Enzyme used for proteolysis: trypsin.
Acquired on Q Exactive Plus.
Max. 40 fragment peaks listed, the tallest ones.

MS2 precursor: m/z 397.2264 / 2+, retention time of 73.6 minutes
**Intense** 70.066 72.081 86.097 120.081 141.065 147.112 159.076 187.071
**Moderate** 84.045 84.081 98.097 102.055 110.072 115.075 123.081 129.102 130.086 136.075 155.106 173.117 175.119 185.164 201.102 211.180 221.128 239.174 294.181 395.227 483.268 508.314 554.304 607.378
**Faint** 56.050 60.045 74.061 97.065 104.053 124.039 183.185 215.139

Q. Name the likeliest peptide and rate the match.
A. {"GEVLTFK": "99%"}

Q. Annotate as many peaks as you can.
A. y1 (147.11); y2 (294.18); y3 (395.23); y4 (508.31); y5 (607.38); b2 (187.07); y1-18 (129.10); y1-17 (130.09); a2 (159.08); int(LT) (215.14); imm. V (72.08); imm. T (74.06); imm. E-18 (84.05); imm. K-17 (84.08); imm. L/I (86.10); imm. E (102.06); imm. F (120.08)

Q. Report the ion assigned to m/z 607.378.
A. mz=607.378; ion=y5; description=the last 5 residues (VLTFK), charge 1+